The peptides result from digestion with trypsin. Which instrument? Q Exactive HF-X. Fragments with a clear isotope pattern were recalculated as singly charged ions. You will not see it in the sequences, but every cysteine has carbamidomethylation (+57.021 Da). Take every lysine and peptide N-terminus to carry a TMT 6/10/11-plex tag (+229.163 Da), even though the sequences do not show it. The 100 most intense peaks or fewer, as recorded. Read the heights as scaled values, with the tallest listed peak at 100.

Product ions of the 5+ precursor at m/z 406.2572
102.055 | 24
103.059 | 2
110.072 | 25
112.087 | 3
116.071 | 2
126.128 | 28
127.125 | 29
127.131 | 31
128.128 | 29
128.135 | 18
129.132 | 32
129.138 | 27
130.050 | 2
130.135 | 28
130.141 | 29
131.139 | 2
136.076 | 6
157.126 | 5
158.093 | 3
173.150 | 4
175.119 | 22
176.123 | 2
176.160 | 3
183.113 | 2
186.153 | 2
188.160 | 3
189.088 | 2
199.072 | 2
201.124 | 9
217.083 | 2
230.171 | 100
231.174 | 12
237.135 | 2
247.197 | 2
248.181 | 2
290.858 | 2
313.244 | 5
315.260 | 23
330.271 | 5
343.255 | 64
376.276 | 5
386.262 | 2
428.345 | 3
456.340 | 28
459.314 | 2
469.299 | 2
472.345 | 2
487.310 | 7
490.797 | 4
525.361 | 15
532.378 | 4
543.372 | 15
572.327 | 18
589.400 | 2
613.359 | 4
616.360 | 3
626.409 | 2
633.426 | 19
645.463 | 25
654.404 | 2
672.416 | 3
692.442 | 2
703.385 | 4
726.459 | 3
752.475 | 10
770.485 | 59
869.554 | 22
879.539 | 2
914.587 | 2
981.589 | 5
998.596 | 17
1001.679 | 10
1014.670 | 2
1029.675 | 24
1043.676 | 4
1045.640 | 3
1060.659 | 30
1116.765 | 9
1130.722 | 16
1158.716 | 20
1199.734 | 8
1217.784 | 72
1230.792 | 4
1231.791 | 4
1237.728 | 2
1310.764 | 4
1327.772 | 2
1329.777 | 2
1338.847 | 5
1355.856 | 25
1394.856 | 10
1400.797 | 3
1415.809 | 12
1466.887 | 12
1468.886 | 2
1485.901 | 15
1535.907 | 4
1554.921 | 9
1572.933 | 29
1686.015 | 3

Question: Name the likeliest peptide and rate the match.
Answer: LLSEKEVHTKR
Conf.: confident
Could also be: none

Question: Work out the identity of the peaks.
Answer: 175.119 is y1; 532.378 is y2; 633.426 is y3; 770.485 is y4; 869.554 is y5; 998.596 is y6; 1355.856 is y7; 343.255 is b1; 456.340 is b2; 543.372 is b3; 672.416 is b4; 1029.675 is b5; 1158.716 is b6; 1394.856 is b8; 158.093 is y1-NH3; 752.475 is y4-H2O; 490.797 is y6-H2O++; 1466.887 is y8-H2O; 525.361 is b3-H2O; 654.404 is b4-H2O; 315.260 is a1; 428.345 is a2; 1001.679 is a5; 1130.722 is a6; 183.113 is int. LS-H2O; 189.088 is int. SE-CO; 199.072 is int. SE-H2O; 201.124 is int. LS; 217.083 is int. SE; 237.135 is int. VH; 459.314 is int. TK; 469.299 is int. EK-H2O; 487.310 is int. EK; 703.385 is int. SEKE; 102.055 is Imm-E; 110.072 is Imm-H; 112.087 is Imm-R-NH3; 230.171 is cleaved tag; 126.128 is tag reporter; 127.125 is tag reporter; 127.131 is tag reporter; 128.128 is tag reporter; 128.135 is tag reporter; 129.132 is tag reporter; 129.138 is tag reporter; 130.135 is tag reporter; 130.141 is tag reporter; 131.139 is tag reporter; 103.059 is Imm-E 13C; 176.123 is y1 13C; 231.174 is cleaved tag 13C

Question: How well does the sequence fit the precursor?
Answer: The calculated m/z is 406.2574, so the error is -0.6 ppm.